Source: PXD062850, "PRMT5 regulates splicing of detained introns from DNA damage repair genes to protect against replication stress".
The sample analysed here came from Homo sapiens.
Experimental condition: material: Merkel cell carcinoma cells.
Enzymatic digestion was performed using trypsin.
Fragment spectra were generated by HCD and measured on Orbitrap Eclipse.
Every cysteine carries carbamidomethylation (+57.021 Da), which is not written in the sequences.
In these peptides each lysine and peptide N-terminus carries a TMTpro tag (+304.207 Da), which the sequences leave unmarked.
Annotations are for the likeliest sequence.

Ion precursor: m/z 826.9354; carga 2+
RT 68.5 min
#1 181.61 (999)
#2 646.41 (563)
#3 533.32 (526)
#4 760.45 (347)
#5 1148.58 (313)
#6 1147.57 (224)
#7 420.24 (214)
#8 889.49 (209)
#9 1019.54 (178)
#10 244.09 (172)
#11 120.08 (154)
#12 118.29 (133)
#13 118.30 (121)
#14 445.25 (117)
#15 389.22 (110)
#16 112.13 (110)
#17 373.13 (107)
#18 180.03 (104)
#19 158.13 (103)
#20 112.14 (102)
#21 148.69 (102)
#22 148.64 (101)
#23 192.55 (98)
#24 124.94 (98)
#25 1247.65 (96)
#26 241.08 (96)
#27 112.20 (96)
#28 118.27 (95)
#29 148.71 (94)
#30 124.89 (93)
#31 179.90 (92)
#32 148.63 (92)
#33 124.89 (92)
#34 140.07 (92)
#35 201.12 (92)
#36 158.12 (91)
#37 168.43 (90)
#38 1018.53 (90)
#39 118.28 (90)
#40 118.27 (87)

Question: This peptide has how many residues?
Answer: The peptide has 11 residues.

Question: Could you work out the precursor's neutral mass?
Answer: Take the m/z, subtract 1.00728, multiply what remains by 2, and you get 1651.856 Da.

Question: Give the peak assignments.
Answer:
120.08,imm. F
373.13,int(NEE)
389.22,y3-H2O
420.24,b1
533.32,b2
646.41,b3
760.45,b4
889.49,b5
1018.53,b6
1147.57,b7
1148.58,b7 isotope

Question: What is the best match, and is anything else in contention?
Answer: DIINEEEVQFL 0.99

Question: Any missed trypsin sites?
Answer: None were missed.

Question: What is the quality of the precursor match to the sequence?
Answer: Error in ppm: -4.1 (calculated m/z 826.9388).